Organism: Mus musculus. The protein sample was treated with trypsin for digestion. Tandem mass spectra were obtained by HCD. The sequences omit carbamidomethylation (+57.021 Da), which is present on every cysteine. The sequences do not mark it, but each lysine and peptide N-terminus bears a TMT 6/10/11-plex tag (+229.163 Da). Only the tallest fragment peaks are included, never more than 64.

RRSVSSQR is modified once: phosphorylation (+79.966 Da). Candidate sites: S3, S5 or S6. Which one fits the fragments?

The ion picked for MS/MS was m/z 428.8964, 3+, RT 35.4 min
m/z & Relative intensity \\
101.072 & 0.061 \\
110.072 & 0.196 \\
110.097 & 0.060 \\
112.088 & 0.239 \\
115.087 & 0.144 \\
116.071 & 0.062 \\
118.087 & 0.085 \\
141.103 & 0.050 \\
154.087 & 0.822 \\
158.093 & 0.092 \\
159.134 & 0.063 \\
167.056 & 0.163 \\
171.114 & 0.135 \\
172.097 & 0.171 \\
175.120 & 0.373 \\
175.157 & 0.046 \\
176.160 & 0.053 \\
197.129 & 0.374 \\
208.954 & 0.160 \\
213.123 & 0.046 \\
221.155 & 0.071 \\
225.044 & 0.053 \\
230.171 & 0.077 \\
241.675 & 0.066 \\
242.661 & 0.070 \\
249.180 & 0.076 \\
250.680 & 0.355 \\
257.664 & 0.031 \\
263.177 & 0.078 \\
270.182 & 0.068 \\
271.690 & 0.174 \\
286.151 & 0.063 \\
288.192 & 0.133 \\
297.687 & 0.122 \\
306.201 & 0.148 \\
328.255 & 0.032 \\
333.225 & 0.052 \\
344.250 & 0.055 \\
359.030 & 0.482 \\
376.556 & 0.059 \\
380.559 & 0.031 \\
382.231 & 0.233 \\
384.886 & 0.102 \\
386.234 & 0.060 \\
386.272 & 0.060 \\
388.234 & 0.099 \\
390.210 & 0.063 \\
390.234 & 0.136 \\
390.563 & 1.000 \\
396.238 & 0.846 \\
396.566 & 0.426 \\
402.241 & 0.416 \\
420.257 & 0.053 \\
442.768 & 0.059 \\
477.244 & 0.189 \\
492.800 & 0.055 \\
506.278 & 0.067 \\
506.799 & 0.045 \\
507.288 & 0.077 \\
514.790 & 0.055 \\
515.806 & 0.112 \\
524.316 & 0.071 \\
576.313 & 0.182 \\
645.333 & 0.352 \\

The site turns out to be S3: RRS[Phospho]VSSQR. Compatible with y4+ at 477.244 and y5+ at 576.313: S3. Not compatible: S5. A modification at S3 accounts for y3+ at 390.210, y4+ at 477.244 and y5+ at 576.313, whereas one at S6 does not.

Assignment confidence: 99%
What each peak is:
mz,ion
396.24,parent-H3PO4+++
175.12,y1+
645.33,y6-H3PO4+
112.09,imm R-NH3
477.24,y4+
576.31,y5+
271.69,b2++
306.20,b3-H3PO4++
158.09,y1-NH3+
263.18,b2-NH3++
230.17,whole tag
286.15,y2-NH3+
390.21,y3+
101.07,imm Q
386.27,b1+
442.77,b6-H3PO4++
506.80,b7-H3PO4++